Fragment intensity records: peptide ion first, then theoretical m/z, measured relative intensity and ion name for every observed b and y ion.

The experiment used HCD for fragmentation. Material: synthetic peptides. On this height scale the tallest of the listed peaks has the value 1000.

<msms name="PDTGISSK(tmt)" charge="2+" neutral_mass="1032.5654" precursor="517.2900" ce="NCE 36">
<peaks>
  <ion mz="213.0870" intensity="320" ann="b2"/>
  <ion mz="314.1347" intensity="140" ann="b3"/>
  <ion mz="371.1561" intensity="210" ann="b4"/>
  <ion mz="376.2757" intensity="160" ann="y1"/>
  <ion mz="463.3078" intensity="230" ann="y2"/>
  <ion mz="484.2402" intensity="40" ann="b5"/>
  <ion mz="550.3398" intensity="1000" ann="y3"/>
  <ion mz="663.4238" intensity="120" ann="y4"/>
  <ion mz="720.4453" intensity="240" ann="y5"/>
  <ion mz="821.4930" intensity="230" ann="y6"/>
  <ion mz="936.5200" intensity="140" ann="y7"/>
</peaks>
</msms>

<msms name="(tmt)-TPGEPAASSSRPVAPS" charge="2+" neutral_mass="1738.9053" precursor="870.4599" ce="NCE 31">
<peaks>
  <ion mz="203.1026" intensity="110" ann="y2"/>
  <ion mz="274.1397" intensity="40" ann="y3"/>
  <ion mz="331.2179" intensity="1000" ann="b1"/>
  <ion mz="470.2609" intensity="30" ann="y5"/>
  <ion mz="485.2921" intensity="30" ann="b3"/>
  <ion mz="563.7962" intensity="30" ann="y12^2"/>
  <ion mz="614.3347" intensity="390" ann="b4"/>
  <ion mz="635.8331" intensity="220" ann="b11^2"/>
  <ion mz="705.3546" intensity="260" ann="y15^2"/>
  <ion mz="713.3940" intensity="20" ann="y7"/>
  <ion mz="733.8937" intensity="60" ann="b13^2"/>
  <ion mz="769.4122" intensity="230" ann="b14^2"/>
  <ion mz="782.4246" intensity="30" ann="b6"/>
  <ion mz="800.4261" intensity="20" ann="y8"/>
  <ion mz="817.9386" intensity="70" ann="b15^2"/>
  <ion mz="853.4617" intensity="50" ann="b7"/>
  <ion mz="887.4581" intensity="50" ann="y9"/>
  <ion mz="940.4937" intensity="30" ann="b8"/>
  <ion mz="958.4952" intensity="30" ann="y10"/>
  <ion mz="1027.5258" intensity="10" ann="b9"/>
  <ion mz="1029.5323" intensity="10" ann="y11"/>
  <ion mz="1126.5851" intensity="290" ann="y12"/>
  <ion mz="1270.6589" intensity="10" ann="b11"/>
  <ion mz="1312.6492" intensity="20" ann="y14"/>
  <ion mz="1409.7019" intensity="320" ann="y15"/>
</peaks>
</msms>

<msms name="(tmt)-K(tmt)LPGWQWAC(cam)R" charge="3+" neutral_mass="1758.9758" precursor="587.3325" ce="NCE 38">
<peaks>
  <ion mz="175.1190" intensity="440" ann="y1"/>
  <ion mz="294.2177" intensity="820" ann="b1^2"/>
  <ion mz="335.1496" intensity="70" ann="y2"/>
  <ion mz="350.7597" intensity="680" ann="b2^2"/>
  <ion mz="399.2861" intensity="40" ann="b3^2"/>
  <ion mz="406.1867" intensity="190" ann="y3"/>
  <ion mz="427.7968" intensity="300" ann="b4^2"/>
  <ion mz="453.7056" intensity="20" ann="y6^2"/>
  <ion mz="520.8365" intensity="300" ann="b5^2"/>
  <ion mz="530.7427" intensity="110" ann="y8^2"/>
  <ion mz="584.8658" intensity="1000" ann="b6^2"/>
  <ion mz="592.2661" intensity="330" ann="y4"/>
  <ion mz="677.9055" intensity="210" ann="b7^2"/>
  <ion mz="700.5121" intensity="120" ann="b2"/>
  <ion mz="713.4240" intensity="200" ann="b8^2"/>
  <ion mz="720.3246" intensity="170" ann="y5"/>
  <ion mz="793.4393" intensity="80" ann="b9^2"/>
  <ion mz="854.5864" intensity="30" ann="b4"/>
  <ion mz="906.4039" intensity="70" ann="y6"/>
  <ion mz="963.4254" intensity="150" ann="y7"/>
  <ion mz="1040.6656" intensity="30" ann="b5"/>
  <ion mz="1060.4781" intensity="510" ann="y8"/>
  <ion mz="1168.7242" intensity="20" ann="b6"/>
  <ion mz="1173.5623" intensity="90" ann="y9"/>
</peaks>
</msms>

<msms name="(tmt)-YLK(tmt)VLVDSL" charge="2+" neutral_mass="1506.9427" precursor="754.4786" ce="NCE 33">
<peaks>
  <ion mz="219.1339" intensity="20" ann="y2"/>
  <ion mz="393.2336" intensity="60" ann="b1"/>
  <ion mz="481.8256" intensity="140" ann="b4^2"/>
  <ion mz="506.3176" intensity="30" ann="b2"/>
  <ion mz="538.3676" intensity="370" ann="b5^2"/>
  <ion mz="587.9019" intensity="350" ann="b6^2"/>
  <ion mz="645.4153" intensity="1000" ann="b7^2"/>
  <ion mz="688.9313" intensity="190" ann="b8^2"/>
  <ion mz="863.5755" intensity="10" ann="b3"/>
  <ion mz="962.6439" intensity="10" ann="b4"/>
  <ion mz="1002.6396" intensity="20" ann="y7"/>
  <ion mz="1075.7280" intensity="10" ann="b5"/>
  <ion mz="1115.7238" intensity="20" ann="y8"/>
</peaks>
</msms>

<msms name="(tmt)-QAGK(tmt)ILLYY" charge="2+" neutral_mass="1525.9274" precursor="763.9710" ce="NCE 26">
<peaks>
  <ion mz="345.1445" intensity="40" ann="y2"/>
  <ion mz="358.2288" intensity="80" ann="b1"/>
  <ion mz="422.2763" intensity="40" ann="b4^2"/>
  <ion mz="429.2659" intensity="50" ann="b2"/>
  <ion mz="478.8183" intensity="120" ann="b5^2"/>
  <ion mz="535.3604" intensity="430" ann="b6^2"/>
  <ion mz="591.9023" intensity="1000" ann="b7^2"/>
  <ion mz="673.4340" intensity="890" ann="b8^2"/>
  <ion mz="843.5453" intensity="20" ann="b4"/>
  <ion mz="956.6293" intensity="20" ann="b5"/>
  <ion mz="1069.7134" intensity="30" ann="b6"/>
  <ion mz="1098.6760" intensity="40" ann="y7"/>
  <ion mz="1169.7131" intensity="80" ann="y8"/>
  <ion mz="1182.7975" intensity="20" ann="b7"/>
</peaks>
</msms>

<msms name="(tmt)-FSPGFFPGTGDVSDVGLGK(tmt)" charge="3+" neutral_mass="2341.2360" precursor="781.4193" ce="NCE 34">
<peaks>
  <ion mz="376.2757" intensity="160" ann="y1"/>
  <ion mz="377.2386" intensity="60" ann="b1"/>
  <ion mz="433.2972" intensity="710" ann="y2"/>
  <ion mz="464.2707" intensity="140" ann="b2"/>
  <ion mz="546.3813" intensity="180" ann="y3"/>
  <ion mz="603.4027" intensity="870" ann="y4"/>
  <ion mz="618.3448" intensity="90" ann="b4"/>
  <ion mz="702.4711" intensity="170" ann="y5"/>
  <ion mz="715.8881" intensity="140" ann="y13^2"/>
  <ion mz="765.4133" intensity="470" ann="b5"/>
  <ion mz="789.4222" intensity="20" ann="y14^2"/>
  <ion mz="817.4981" intensity="120" ann="y6"/>
  <ion mz="904.5301" intensity="250" ann="y7"/>
  <ion mz="912.4817" intensity="1000" ann="b6"/>
  <ion mz="1003.5985" intensity="40" ann="y8"/>
  <ion mz="1066.5559" intensity="30" ann="b8"/>
  <ion mz="1118.6255" intensity="20" ann="y9"/>
  <ion mz="1167.6036" intensity="30" ann="b9"/>
  <ion mz="1175.6470" intensity="30" ann="y10"/>
  <ion mz="1333.7161" intensity="10" ann="y12"/>
  <ion mz="1339.6520" intensity="80" ann="b11"/>
  <ion mz="1430.7688" intensity="20" ann="y13"/>
  <ion mz="1438.7205" intensity="20" ann="b12"/>
  <ion mz="1640.7794" intensity="10" ann="b14"/>
</peaks>
</msms>

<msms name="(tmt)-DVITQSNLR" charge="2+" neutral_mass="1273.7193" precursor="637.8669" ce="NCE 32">
<peaks>
  <ion mz="175.1190" intensity="710" ann="y1"/>
  <ion mz="288.2030" intensity="120" ann="y2"/>
  <ion mz="345.1971" intensity="940" ann="b1"/>
  <ion mz="402.2459" intensity="60" ann="y3"/>
  <ion mz="444.2656" intensity="690" ann="b2"/>
  <ion mz="489.2780" intensity="130" ann="y4"/>
  <ion mz="557.3496" intensity="940" ann="b3"/>
  <ion mz="617.3365" intensity="200" ann="y5"/>
  <ion mz="658.3973" intensity="490" ann="b4"/>
  <ion mz="718.3842" intensity="540" ann="y6"/>
  <ion mz="786.4559" intensity="410" ann="b5"/>
  <ion mz="831.4683" intensity="640" ann="y7"/>
  <ion mz="873.4879" intensity="290" ann="b6"/>
  <ion mz="930.5367" intensity="1000" ann="y8"/>
  <ion mz="987.5308" intensity="520" ann="b7"/>
  <ion mz="1100.6149" intensity="270" ann="b8"/>
</peaks>
</msms>

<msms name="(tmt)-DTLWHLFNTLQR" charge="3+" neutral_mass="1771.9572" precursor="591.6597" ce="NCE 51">
<peaks>
  <ion mz="175.1190" intensity="257" ann="y1"/>
  <ion mz="303.1775" intensity="54" ann="y2"/>
  <ion mz="345.1971" intensity="514" ann="b1"/>
  <ion mz="416.2616" intensity="41" ann="y3"/>
  <ion mz="441.7372" intensity="27" ann="b5^2"/>
  <ion mz="446.2448" intensity="1000" ann="b2"/>
  <ion mz="517.3093" intensity="41" ann="y4"/>
  <ion mz="559.3289" intensity="608" ann="b3"/>
  <ion mz="631.3522" intensity="54" ann="y5"/>
  <ion mz="745.4082" intensity="108" ann="b4"/>
  <ion mz="778.4206" intensity="68" ann="y6"/>
  <ion mz="891.5047" intensity="41" ann="y7"/>
</peaks>
</msms>

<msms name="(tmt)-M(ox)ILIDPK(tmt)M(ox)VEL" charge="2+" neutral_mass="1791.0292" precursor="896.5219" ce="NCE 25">
<peaks>
  <ion mz="377.2056" intensity="20" ann="b1"/>
  <ion mz="490.2897" intensity="10" ann="b2"/>
  <ion mz="603.3737" intensity="10" ann="b3"/>
  <ion mz="716.4578" intensity="20" ann="b4"/>
  <ion mz="766.4532" intensity="20" ann="b9^2"/>
  <ion mz="830.9745" intensity="30" ann="b10^2"/>
  <ion mz="831.4847" intensity="140" ann="b5"/>
  <ion mz="864.5062" intensity="1000" ann="y5"/>
  <ion mz="961.5590" intensity="110" ann="y6"/>
  <ion mz="1076.5859" intensity="10" ann="y7"/>
</peaks>
</msms>

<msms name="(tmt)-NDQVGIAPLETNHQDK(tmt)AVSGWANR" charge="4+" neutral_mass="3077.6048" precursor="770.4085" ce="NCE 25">
<peaks>
  <ion mz="718.0414" intensity="625" ann="y17^3"/>
  <ion mz="741.7205" intensity="250" ann="y18^3"/>
  <ion mz="743.3885" intensity="500" ann="b5"/>
  <ion mz="856.4726" intensity="250" ann="b6"/>
  <ion mz="906.9688" intensity="125" ann="y14^2"/>
  <ion mz="927.5097" intensity="375" ann="b7"/>
  <ion mz="1076.5585" intensity="1000" ann="y17^2"/>
  <ion mz="1112.0770" intensity="125" ann="y18^2"/>
</peaks>
</msms>

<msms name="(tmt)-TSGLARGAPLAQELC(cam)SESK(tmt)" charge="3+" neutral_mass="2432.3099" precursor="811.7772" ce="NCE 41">
<peaks>
  <ion mz="331.2179" intensity="320" ann="b1"/>
  <ion mz="376.2757" intensity="590" ann="y1"/>
  <ion mz="408.2505" intensity="190" ann="b6^2"/>
  <ion mz="418.2499" intensity="130" ann="b2"/>
  <ion mz="436.7612" intensity="70" ann="b7^2"/>
  <ion mz="463.3078" intensity="1000" ann="y2"/>
  <ion mz="472.2798" intensity="120" ann="b8^2"/>
  <ion mz="475.2714" intensity="190" ann="b3"/>
  <ion mz="520.8062" intensity="170" ann="b9^2"/>
  <ion mz="577.3481" intensity="240" ann="b10^2"/>
  <ion mz="588.3555" intensity="340" ann="b4"/>
  <ion mz="592.3503" intensity="320" ann="y3"/>
  <ion mz="612.8668" intensity="310" ann="b11^2"/>
  <ion mz="659.3926" intensity="220" ann="b5"/>
  <ion mz="676.8960" intensity="570" ann="b12^2"/>
  <ion mz="679.3824" intensity="610" ann="y4"/>
  <ion mz="741.4173" intensity="660" ann="b13^2"/>
  <ion mz="797.9594" intensity="160" ann="b14^2"/>
  <ion mz="815.4937" intensity="70" ann="b6"/>
  <ion mz="839.4130" intensity="640" ann="y5"/>
  <ion mz="921.4907" intensity="80" ann="b16^2"/>
  <ion mz="923.4882" intensity="50" ann="y15^2"/>
  <ion mz="943.5522" intensity="80" ann="b8"/>
  <ion mz="952.4971" intensity="290" ann="y6"/>
  <ion mz="986.0120" intensity="70" ann="b17^2"/>
  <ion mz="1081.5397" intensity="140" ann="y7"/>
  <ion mz="1153.6891" intensity="60" ann="b10"/>
  <ion mz="1209.5983" intensity="50" ann="y8"/>
  <ion mz="1224.7262" intensity="60" ann="b11"/>
  <ion mz="1280.6354" intensity="90" ann="y9"/>
  <ion mz="1481.8274" intensity="60" ann="b13"/>
</peaks>
</msms>

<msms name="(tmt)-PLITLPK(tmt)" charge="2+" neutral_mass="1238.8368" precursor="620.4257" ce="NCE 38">
<peaks>
  <ion mz="327.2230" intensity="20" ann="b1"/>
  <ion mz="376.2757" intensity="100" ann="y1"/>
  <ion mz="440.3070" intensity="370" ann="b2"/>
  <ion mz="473.3285" intensity="1000" ann="y2"/>
  <ion mz="553.3911" intensity="280" ann="b3"/>
  <ion mz="586.4125" intensity="150" ann="y3"/>
  <ion mz="654.4388" intensity="280" ann="b4"/>
  <ion mz="687.4603" intensity="290" ann="y4"/>
  <ion mz="767.5228" intensity="230" ann="b5"/>
  <ion mz="800.5443" intensity="110" ann="y5"/>
  <ion mz="913.6284" intensity="30" ann="y6"/>
</peaks>
</msms>

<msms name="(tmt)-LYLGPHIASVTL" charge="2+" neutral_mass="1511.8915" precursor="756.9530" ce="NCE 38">
<peaks>
  <ion mz="233.1496" intensity="30" ann="y2"/>
  <ion mz="343.2543" intensity="40" ann="b1"/>
  <ion mz="455.7710" intensity="1000" ann="b6^2"/>
  <ion mz="506.3176" intensity="60" ann="b2"/>
  <ion mz="512.3130" intensity="210" ann="b7^2"/>
  <ion mz="547.8316" intensity="220" ann="b8^2"/>
  <ion mz="591.3477" intensity="90" ann="b9^2"/>
  <ion mz="619.4017" intensity="60" ann="b3"/>
  <ion mz="676.4232" intensity="400" ann="b4"/>
  <ion mz="773.4759" intensity="60" ann="b5"/>
  <ion mz="910.5348" intensity="90" ann="b6"/>
</peaks>
</msms>

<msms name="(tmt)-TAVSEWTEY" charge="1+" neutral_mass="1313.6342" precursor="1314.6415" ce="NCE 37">
<peaks>
  <ion mz="331.2179" intensity="480" ann="b1"/>
  <ion mz="402.2550" intensity="1000" ann="b2"/>
  <ion mz="501.3234" intensity="640" ann="b3"/>
  <ion mz="588.3555" intensity="540" ann="b4"/>
  <ion mz="717.3980" intensity="620" ann="b5"/>
  <ion mz="903.4774" intensity="120" ann="b6"/>
  <ion mz="1004.5250" intensity="50" ann="b7"/>
  <ion mz="1133.5676" intensity="20" ann="b8"/>
</peaks>
</msms>